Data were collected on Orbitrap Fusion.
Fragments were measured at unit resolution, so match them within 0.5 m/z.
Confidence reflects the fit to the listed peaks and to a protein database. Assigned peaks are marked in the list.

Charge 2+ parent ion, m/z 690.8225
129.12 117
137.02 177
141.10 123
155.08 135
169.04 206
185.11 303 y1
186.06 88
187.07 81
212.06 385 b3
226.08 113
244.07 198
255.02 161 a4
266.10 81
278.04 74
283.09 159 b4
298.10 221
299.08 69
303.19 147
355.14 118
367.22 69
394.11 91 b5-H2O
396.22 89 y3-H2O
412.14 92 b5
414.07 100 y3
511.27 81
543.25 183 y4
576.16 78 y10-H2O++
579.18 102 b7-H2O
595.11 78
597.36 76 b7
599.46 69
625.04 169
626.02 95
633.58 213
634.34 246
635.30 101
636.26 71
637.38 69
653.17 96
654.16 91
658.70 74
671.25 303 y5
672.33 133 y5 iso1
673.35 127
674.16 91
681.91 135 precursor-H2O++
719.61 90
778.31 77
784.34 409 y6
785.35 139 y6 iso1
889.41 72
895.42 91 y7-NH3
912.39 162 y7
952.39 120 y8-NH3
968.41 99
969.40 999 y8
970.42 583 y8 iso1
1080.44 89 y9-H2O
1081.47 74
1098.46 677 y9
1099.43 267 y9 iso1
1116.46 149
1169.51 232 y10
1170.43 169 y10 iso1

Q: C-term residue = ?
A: Arginine (R)

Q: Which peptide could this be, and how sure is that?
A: {"GGPAEGQLQENDR[+10.0083]": "99%"}

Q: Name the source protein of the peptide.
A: Tight junction protein 1 (TJP1, Q07157), residues 62 to 74.